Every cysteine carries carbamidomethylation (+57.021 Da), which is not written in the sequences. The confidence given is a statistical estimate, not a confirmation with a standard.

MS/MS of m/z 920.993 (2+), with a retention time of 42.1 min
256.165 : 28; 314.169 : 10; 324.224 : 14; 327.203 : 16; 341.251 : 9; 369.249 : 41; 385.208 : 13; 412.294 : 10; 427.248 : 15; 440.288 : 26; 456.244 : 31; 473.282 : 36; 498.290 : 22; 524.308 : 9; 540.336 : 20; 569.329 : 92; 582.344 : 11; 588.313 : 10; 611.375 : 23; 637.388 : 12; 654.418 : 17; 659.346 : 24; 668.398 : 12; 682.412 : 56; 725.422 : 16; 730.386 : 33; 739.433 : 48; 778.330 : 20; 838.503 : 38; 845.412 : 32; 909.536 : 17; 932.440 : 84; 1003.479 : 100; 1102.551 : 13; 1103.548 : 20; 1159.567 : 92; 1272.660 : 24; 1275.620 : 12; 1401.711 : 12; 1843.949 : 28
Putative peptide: AALLAELGVASDAADQAVR [confident]
Calculated monoisotopic mass: 1839.9690 Da
Intensity explained: 74%
Bond coverage: 13 of 18
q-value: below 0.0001
Protein: Cobyric acid synthase (cobQ, A0A0H3CBF6)
Location: 437-455
Order not fixed by the main ion series: A1-L3, Q16-R19
Annotation:
1003.479 y10
1159.567 y12
569.329 b6
932.440 y9
682.412 b7
739.433 b8
369.249 b4
838.503 b9
473.282 y4
730.386 y7
845.412 y8
256.165 b3
440.288 b5
659.346 y6
1272.660 y13
909.536 b10
654.418 a7
1102.551 y11
1401.711 y14
412.294 a5
314.169 int(LAE)
588.313 y5

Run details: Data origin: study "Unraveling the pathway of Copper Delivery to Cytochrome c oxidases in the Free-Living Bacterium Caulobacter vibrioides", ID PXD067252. Source species: Caulobacter vibrioides NA1000. Sample conditions: strain: NA1000; material: whole cells. The digest was prepared with trypsin. MS instrument: timsTOF Pro.